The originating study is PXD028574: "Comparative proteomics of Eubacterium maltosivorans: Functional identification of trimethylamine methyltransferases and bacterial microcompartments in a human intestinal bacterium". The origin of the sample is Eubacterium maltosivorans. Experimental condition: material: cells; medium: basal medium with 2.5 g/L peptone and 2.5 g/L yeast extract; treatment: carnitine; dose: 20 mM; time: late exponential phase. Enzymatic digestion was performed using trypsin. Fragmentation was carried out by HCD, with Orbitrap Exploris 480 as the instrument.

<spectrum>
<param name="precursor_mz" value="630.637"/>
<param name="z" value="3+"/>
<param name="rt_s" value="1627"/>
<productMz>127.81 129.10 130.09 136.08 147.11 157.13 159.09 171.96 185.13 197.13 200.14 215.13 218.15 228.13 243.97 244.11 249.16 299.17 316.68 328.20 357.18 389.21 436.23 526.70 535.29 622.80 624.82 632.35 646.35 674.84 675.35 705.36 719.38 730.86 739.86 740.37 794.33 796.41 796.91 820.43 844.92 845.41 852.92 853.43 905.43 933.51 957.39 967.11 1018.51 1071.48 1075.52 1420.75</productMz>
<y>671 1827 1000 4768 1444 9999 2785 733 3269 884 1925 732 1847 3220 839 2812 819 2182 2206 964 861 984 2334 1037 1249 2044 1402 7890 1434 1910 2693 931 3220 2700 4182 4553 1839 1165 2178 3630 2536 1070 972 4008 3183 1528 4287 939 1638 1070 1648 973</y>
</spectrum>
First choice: DYREETYLTSPVFNR
Certainty: very high, 99%
Also possible: none
Mods: none | Calculated mass: 1888.8955 Da | Bonds covered: 7 of 14 | Protein's organism: Eubacterium maltosivorans | Measured neutral mass: 1888.889 Da | Order not fixed by the main ion series: D1-T6, F13-R15
Identified fragments: 436.23 = y3; 535.29 = y4; 632.35 = y5; 316.68 = y5²⁺; 719.38 = y6; 820.43 = y7; 933.51 = y8; 794.33 = b6; 957.39 = b7; 136.08 = imm Y